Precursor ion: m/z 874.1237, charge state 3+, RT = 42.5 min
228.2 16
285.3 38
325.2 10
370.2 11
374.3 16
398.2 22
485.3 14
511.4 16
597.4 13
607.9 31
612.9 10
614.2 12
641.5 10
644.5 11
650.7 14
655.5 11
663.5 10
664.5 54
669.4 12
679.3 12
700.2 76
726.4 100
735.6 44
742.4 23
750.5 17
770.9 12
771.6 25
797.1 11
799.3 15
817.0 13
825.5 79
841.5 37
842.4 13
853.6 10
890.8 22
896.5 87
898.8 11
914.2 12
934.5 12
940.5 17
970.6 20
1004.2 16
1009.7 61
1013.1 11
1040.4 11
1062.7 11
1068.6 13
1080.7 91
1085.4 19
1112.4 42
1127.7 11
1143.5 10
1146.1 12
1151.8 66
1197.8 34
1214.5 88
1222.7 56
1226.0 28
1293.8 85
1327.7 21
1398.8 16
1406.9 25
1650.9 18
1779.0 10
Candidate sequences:
- [Carbamidomethyl]-LGGISEQVEDEIAAAALAVGASHAGVK 0.25
- none of these 0.75
Neutral mass: 2619.349 Da
Peak annotations: 374.3 y4 | 511.4 y5 | 669.4 y7 | 726.4 y8 | 825.5 y9 | 896.5 y10 | 1009.7 y11 | 1080.7 y12 | 1151.8 y13 | 1222.7 y14 | 1293.8 y15 | 1406.9 y16 | 1650.9 y18 | 890.8 y19^2 | 1004.2 y21^2 | 1112.4 y23^2 | 1226.0 y26^2 | 228.2 b2 | 398.2 b4 | 485.3 b5 | 614.2 b6 | 742.4 b7 | 841.5 b8 | 970.6 b9 | 1214.5 b11 | 607.9 b11^2 | 1327.7 b12 | 664.5 b12^2 | 1398.8 b13 | 700.2 b13^2 | 735.6 b14^2 | 770.9 b15^2 | 898.8 b18^2 | 1062.7 y12-H2O | 817.0 y18-H2O^2 | 285.3 b3 or y3-H2O | 1068.6 y22^2 or b10-NH3 | 842.4 b8 iso1

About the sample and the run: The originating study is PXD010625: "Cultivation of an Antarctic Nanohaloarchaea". Peptides were produced with trypsin as the protease. Spectra were acquired on Orbitrap Fusion Lumos. The fragment scans are low resolution (about ±0.5 m/z).